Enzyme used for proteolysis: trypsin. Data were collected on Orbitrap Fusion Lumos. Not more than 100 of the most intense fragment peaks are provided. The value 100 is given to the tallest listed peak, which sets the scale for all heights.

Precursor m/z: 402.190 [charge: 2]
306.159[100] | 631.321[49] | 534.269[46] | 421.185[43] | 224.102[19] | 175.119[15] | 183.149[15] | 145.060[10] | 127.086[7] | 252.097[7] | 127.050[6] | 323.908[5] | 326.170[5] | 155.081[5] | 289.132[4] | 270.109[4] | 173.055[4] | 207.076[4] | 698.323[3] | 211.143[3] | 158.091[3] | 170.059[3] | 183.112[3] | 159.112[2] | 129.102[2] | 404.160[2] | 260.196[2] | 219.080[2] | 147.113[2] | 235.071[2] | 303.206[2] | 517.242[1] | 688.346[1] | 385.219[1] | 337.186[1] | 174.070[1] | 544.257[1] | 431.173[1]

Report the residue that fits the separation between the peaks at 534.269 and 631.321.
The match is proline (P): gap 97.052, residue mass 97.053.

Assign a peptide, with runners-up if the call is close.
DGPLDMR - 0.99

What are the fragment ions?
175.119 (y1+ +R), 306.159 (y2+ +M), 421.185 (y3+ +D), 534.269 (y4+ +L), 631.321 (y5+ +P), 688.346 (y6+ +G), 173.055 (b2+ +DG), 270.109 (b3+ +P), 158.091 (y1-NH3+), 289.132 (y2-NH3+), 404.160 (y3-NH3+), 517.242 (y4-NH3+), 252.097 (b3-H2O+), 145.060 (a2+), 127.086 (int GP-CO), 155.081 (int GP), 183.149 (int PL-CO), 211.143 (int PL), 326.170 (int PLD)

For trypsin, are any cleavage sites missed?
Count: 0.

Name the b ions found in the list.
b2 and b3.

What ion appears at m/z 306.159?
Peak at m/z 306.159, assigned y2+: the last 2 residues (MR), charge 1+.

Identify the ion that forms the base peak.
The ion observed at m/z 306.159 is y2+. It represents the last 2 residues (MR), charge 1+.